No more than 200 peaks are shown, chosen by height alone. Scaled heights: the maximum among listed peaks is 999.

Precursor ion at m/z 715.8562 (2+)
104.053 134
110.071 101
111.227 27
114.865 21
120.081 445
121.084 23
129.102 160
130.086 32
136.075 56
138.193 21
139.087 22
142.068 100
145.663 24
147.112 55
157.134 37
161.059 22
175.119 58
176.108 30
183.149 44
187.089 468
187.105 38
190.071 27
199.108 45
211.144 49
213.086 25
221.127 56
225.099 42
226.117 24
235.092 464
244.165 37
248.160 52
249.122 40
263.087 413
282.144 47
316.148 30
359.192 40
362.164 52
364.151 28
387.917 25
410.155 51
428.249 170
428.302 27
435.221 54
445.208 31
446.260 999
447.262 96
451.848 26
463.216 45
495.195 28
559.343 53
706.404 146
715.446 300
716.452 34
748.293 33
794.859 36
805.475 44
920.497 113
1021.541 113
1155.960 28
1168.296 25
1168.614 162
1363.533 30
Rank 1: MMFTDVFIPTTK
Confidence in the match: very high, 99%
Calculated monoisotopic mass: 1429.6985 Da | Precursor error: -0.5 ppm | Matched intensity: 67% | Bond coverage: 9 of 11 | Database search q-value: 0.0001 | Protein match: Uncharacterized protein (TGGT1_282180, A0A125YV76) | Species: Toxoplasma gondii | Precursor neutral mass: 1429.698 Da
Peak labels:
- 147.112: y1
- 248.160: y2
- 446.260: y4
- 559.343: y5
- 706.404: y6
- 805.475: y7
- 920.497: y8
- 1021.541: y9
- 1168.614: y10
- 263.087: b2
- 410.155: b3
- 129.102: y1-H2O
- 130.086: y1-NH3
- 428.249: y4-H2O
- 235.092: a2
- 183.149: internal IP-CO
- 199.108: internal PT
- 211.144: internal IP
- 221.127: internal FT-CO
- 249.122: internal FT
- 316.148: internal TDV
- 364.151: internal FTD
- 463.216: internal FTDV
- 104.053: imm. M
- 120.081: imm. F
- 121.084: imm. F M+1
- 447.262: y4 M+1

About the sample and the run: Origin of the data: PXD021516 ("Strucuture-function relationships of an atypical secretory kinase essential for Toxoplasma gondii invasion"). This one is from Toxoplasma gondii GT1. RON4 immunoprecipitate run into SDS-PAGE gel, in-gel trypsin digestion, nanoLC (Easy nLC 1000, C18) on Q Exactive Plus Orbitrap. The peptides come from proteins digested with trypsin. Instrument = Q Exactive Plus.